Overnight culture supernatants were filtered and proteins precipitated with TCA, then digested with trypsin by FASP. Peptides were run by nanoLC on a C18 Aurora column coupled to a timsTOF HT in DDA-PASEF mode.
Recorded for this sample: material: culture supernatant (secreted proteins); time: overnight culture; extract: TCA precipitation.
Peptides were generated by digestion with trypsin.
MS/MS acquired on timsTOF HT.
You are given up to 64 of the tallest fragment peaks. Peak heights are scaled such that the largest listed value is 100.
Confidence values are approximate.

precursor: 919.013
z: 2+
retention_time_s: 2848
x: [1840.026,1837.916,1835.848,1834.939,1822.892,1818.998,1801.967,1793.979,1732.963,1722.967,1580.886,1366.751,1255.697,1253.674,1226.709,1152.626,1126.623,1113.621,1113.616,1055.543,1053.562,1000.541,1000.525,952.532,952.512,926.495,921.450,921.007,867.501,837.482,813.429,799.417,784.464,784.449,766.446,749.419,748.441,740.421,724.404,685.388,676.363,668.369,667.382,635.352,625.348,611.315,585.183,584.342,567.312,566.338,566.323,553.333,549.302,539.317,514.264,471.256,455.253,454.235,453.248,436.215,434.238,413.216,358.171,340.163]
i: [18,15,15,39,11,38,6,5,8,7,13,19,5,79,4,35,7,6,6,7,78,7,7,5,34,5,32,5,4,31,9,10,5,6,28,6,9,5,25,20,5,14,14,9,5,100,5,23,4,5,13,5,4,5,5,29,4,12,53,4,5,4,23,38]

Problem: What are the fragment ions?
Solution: 413.216 [y3 +HEK]; 514.264 [y4 +T]; 611.315 [y5 +P]; 724.404 [y6 +I]; 837.482 [y7 +I]; 952.512 [y8 +D]; 1053.562 [y9 +T]; 1152.626 [y10 +V]; 1253.674 [y11 +T]; 1366.751 [y12 +L]; 740.421 [y13(2+) +I]; 1580.886 [y14 +T]; 1722.967 [y16 +AA]; 358.171 [b4]; 471.256 [b5 +I]; 584.342 [b6 +L]; 685.388 [b7 +T]; 784.449 [b8 +V]; 1000.525 [b10 +TD]; 1113.616 [b11 +I]; 1226.709 [b12 +I]; 340.163 [b4-H2O]; 453.248 [b5-H2O]; 454.235 [b5-NH3]; 566.323 [b6-H2O]; 567.312 [b6-NH3]; 667.382 [b7-H2O]; 668.369 [b7-NH3]; 766.446 [b8-H2O]; 867.501 [b9-H2O]

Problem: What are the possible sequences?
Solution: NAATILTVTDIIPTHEK
Reliability: 0.99